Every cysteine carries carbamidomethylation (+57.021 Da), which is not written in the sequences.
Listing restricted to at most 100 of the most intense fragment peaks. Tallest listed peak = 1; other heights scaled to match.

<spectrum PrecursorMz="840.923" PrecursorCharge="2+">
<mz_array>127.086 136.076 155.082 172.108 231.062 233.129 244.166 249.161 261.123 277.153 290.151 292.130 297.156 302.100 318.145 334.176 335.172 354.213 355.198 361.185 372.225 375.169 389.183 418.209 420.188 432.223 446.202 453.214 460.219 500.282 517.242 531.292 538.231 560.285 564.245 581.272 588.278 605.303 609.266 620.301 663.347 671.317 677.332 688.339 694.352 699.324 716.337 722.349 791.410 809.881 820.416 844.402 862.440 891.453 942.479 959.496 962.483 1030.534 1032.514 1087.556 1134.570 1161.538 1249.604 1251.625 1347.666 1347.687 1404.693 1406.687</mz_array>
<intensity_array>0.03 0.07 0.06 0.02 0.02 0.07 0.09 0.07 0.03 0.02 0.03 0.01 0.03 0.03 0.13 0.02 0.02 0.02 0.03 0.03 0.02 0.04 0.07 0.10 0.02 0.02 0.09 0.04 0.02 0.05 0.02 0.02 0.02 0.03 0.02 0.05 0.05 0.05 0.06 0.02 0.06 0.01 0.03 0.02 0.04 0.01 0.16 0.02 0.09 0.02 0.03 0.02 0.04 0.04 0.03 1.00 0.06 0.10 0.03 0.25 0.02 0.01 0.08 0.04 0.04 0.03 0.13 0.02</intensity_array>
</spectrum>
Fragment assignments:
* 244.166 = y2+ +PK
* 372.225 = y3+ +Q
* 500.282 = y5+ +GA
* 663.347 = y6+ +Y
* 791.410 = y8+ +GA
* 862.440 = y9+ +A
* 959.496 = y10+ +P
* 1030.534 = y11+ +A
* 1087.556 = y12+ +G
* 1347.666 = y14+ +PY
* 1404.693 = y15+ +G
* 277.153 = b2+ +IY
* 334.176 = b3+ +G
* 722.349 = b7+
* 354.213 = y3-H2O+
* 355.198 = y3-NH3+
* 249.161 = a2+
* 694.352 = a7+
* 127.086 = int GP-CO
* 155.082 = int GP
* 233.129 = int PY-CO
* 261.123 = int PY
* 292.130 = int YGA
* 297.156 = int AQP
* 318.145 = int YGP
* 375.169 = int GPYG
* 389.183 = int PYGA
* 420.188 = int YGAQ
* 460.219 = int PAGAY
* 517.242 = int PAGAYG
* 136.076 = Y immonium
Candidates, best first:
1) IYGPYGAPAGAYGAQPK | 0.99
Formula: C79H113N19O22 | Backbone bonds with an ion: 11 of 16 | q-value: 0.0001 | Source protein: Protein bark beetle isoform X1 (LOC113497470, A0A7E5VX16) | Protein's organism: Trichoplusia ni | Observed mass: 1679.831 Da | Order taken from the database: I1-Y2, P4-Y5, G10-A11, G13-A14, P16-K17

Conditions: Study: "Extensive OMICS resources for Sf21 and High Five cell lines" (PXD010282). Organisms in this study: Spodoptera frugiperda and Trichoplusia ni. Experimental condition: strain: High Five; material: cells; extract: tryptic peptides, high pH reversed-phase prefractionated; method: MaxQuant Andromeda peak list, HCD FTMS. The peptides come from proteins digested with trypsin. Note that fragments of known charge are reported as if singly charged.